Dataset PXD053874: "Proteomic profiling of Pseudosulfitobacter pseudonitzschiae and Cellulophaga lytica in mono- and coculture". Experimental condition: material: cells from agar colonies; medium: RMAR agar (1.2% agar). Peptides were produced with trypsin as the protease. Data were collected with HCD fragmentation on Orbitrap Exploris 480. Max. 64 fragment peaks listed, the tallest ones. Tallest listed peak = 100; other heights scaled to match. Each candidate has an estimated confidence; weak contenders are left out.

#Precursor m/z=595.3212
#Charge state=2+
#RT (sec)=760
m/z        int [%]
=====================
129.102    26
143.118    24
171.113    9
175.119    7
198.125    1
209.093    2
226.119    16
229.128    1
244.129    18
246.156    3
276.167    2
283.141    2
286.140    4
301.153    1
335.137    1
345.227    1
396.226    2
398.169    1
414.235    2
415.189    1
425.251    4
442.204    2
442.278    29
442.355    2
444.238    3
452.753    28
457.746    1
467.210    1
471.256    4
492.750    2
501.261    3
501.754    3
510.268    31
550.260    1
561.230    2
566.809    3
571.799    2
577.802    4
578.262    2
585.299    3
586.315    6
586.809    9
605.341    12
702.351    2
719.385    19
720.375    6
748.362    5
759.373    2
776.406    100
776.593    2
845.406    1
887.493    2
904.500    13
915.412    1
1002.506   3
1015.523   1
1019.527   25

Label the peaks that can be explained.
143.118: a2 | 171.113: b2 | 175.119: y1 | 229.128: y2-17 | 244.129: internal DK | 246.156: y2 | 286.140: b3 | 301.153: internal DKG | 335.137: internal GNY | 345.227: y3 | 396.226: b4-18 | 414.235: b4 | 425.251: y4-17 | 442.278: y4 | 444.238: y8-17^2 | 452.753: y8^2 | 471.256: b5 | 501.261: y9-18^2 | 501.754: y9-17^2 | 510.268: y9^2 | 566.809: y10^2 | 585.299: b6 | 586.315: p-18^2 | 586.809: p-17^2 | 605.341: y5 | 702.351: y6-17 | 719.385: y6 | 748.362: b7 | 759.373: y7-17 | 776.406: y7 | 904.500: y8 | 1002.506: y9-17 | 1015.523: b10 | 1019.527: y9

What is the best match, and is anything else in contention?
GIDKGNYPVAR
Assignment confidence: 99%

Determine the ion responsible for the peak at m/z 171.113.
At m/z 171.113 the ion is b2, which denotes the first 2 residues (GI), charge 1+.